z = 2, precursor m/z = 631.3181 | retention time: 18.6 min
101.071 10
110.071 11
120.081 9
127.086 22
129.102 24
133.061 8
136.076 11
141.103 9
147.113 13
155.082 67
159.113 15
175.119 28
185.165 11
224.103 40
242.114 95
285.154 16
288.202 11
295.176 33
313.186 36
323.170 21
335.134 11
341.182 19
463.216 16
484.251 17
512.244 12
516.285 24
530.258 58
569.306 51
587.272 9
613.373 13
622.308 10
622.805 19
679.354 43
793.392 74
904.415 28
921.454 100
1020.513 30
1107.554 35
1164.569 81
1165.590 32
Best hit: PGSVQNYNNLR (confidence 0.99)
Error: +0.4 ppm
Share of listed intensity explained: 69%
Backbone bonds with an ion: 9 of 10
Stretches of unproven order: none
Fragment ions:
921.454 y7
242.114 b3
1164.569 y10
793.392 y6
155.082 b2
679.354 y5
224.103 b3-18
313.186 a4
1107.554 y9
1020.513 y8
904.415 y7-17
175.119 y1
516.285 y4
127.086 a2
323.170 b4-18
341.182 b4
622.805 precursor-17(2+)
136.076 Y immonium
288.202 y2
101.071 Q immonium
622.308 precursor-18(2+)

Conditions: Digestion enzyme: trypsin. Data were collected with HCD fragmentation on Q Exactive HF.